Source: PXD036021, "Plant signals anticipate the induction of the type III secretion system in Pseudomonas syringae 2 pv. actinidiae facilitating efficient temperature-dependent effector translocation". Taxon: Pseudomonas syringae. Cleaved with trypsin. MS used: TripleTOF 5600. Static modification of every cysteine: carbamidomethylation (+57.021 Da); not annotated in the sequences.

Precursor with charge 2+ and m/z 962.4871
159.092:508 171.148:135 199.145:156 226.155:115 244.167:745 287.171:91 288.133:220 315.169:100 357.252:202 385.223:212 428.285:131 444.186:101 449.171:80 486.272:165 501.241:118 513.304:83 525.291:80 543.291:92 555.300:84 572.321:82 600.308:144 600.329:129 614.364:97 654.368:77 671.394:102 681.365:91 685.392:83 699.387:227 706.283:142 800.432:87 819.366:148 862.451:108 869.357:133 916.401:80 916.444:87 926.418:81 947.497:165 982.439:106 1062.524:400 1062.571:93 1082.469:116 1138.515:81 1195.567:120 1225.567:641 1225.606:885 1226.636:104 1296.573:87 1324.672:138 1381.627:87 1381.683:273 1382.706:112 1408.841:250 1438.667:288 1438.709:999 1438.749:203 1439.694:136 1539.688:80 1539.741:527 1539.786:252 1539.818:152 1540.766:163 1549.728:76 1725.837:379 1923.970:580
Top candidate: VVWTGGVYDFDAWAIPK 99%
Formula: C94H130N20O24
Mass error: +1.5 ppm
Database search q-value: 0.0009
Precursor neutral mass: 1922.960 Da
Residues whose order the peaks leave open: P16-K17
Assigned peaks:
159.092 508 imm W
171.148 135 a2
199.145 156 b2
226.155 115 y2-H2O
244.167 745 y2
287.171 91 ?
288.133 220 internal WT
315.169 100 internal TGGV
357.252 202 y3
385.223 212 b3
428.285 131 y4
444.186 101 internal DAWA
449.171 80 internal DFDA
486.272 165 b4
501.241 118 ?
513.304 83 ?
525.291 80 b5-H2O
543.291 92 b5
555.300 84 ?
572.321 82 a6
600.308 144 b6
600.329 129 ?
614.364 97 y5
654.368 77 ?
671.394 102 a7
681.365 91 b7-H2O
685.392 83 y6
699.387 227 b7
706.283 142 ?
800.432 87 y7
819.366 148 ?
862.451 108 b8
869.357 133 ?
916.401 80 ?
916.444 87 ?
926.418 81 ?
947.497 165 y8
982.439 106 ?
1062.524 400 y9
1062.571 93 ?
1082.469 116 ?
1138.515 81 ?
1195.567 120 ?
1225.567 641 ?
1225.606 885 y10
1226.636 104 ?
1296.573 87 ?
1324.672 138 y11
1381.627 87 ?
1381.683 273 y12
1382.706 112 ?
1408.841 250 ?
1438.667 288 ?
1438.709 999 y13
1438.749 203 ?
1439.694 136 ?
1539.688 80 ?
1539.741 527 y14
1539.786 252 ?
1539.818 152 ?
1540.766 163 ?
1549.728 76 b14-H2O
1725.837 379 y15
1923.970 580 prec